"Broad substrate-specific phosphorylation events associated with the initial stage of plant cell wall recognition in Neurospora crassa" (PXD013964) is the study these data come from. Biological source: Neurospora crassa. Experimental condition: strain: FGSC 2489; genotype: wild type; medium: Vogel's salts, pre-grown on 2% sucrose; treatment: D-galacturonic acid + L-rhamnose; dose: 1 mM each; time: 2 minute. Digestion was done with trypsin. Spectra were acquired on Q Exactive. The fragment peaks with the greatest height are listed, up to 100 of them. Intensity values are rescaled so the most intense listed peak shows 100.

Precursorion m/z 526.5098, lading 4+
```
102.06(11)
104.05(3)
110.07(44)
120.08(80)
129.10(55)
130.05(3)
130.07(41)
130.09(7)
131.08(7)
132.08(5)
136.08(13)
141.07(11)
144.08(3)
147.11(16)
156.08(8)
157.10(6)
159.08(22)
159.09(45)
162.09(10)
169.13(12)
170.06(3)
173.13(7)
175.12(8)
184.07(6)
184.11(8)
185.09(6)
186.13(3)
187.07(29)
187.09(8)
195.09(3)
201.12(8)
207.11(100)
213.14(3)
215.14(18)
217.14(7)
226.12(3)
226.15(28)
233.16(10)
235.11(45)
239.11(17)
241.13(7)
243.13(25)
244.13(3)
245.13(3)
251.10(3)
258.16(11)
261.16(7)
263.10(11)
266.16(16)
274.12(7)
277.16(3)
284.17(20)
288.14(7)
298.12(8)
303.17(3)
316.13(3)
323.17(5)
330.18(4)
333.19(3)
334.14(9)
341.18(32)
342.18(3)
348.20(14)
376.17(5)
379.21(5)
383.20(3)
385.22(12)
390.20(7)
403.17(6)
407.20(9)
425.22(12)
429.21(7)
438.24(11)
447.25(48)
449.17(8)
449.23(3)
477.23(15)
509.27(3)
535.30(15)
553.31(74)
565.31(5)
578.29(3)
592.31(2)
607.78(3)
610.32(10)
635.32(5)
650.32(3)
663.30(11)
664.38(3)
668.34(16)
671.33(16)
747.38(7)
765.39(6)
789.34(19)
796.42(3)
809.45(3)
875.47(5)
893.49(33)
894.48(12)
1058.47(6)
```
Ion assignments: 207.11 (a2), 120.08 (imm. F), 553.31 (y5), 129.10 (y1-H2O), 447.25 (y8(2+)), 159.09 (imm. W), 235.11 (b2), 110.07 (imm. H), 893.49 (y8), 341.18 (int DPK), 187.07 (int GE), 226.15 (int PK), 243.13 (int IE), 159.08 (int GE-CO), 284.17 (y2), 215.14 (int IE-CO), 239.11 (int TH), 668.34 (y6), 147.11 (y1), 671.33 (y12(2+)), 266.16 (y2-H2O), 535.30 (y5-H2O), 477.23 (b4), 348.20 (b3), 385.22 (y3), 102.06 (imm. E), 263.10 (int FD), 610.32 (int PKDPAT), 233.16 (int FI-CO), 334.14 (int GEF), 407.20 (int PATH), 298.12 (int EW-H2O), 449.17 (int GEFD), 130.09 (y1-NH3), 429.21 (int IEW), 390.20 (y7-NH3(2+)), 288.14 (int EW-CO), 261.16 (int FI), 157.10 (int VG), 875.47 (y8-H2O), 330.18 (b3-H2O), 316.13 (int EW), 509.27 (int PKDPA), 796.42 (y7), 650.32 (y6-H2O), 578.29 (y10(2+)), 277.16 (y5(2+))
Top hit: SFIEWVGEFDPKDPATHK
Chance of being right: 0.99
Alternative assignments: n/a
Mods: none | Molecular formula: C98H139N23O29 | Precursor error: -0.4 ppm | Cleavages seen: 12 of 17 | Source protein: Rab GDP dissociation inhibitor (NCU05288, Q7S909) | Measured neutral mass: 2102.010 Da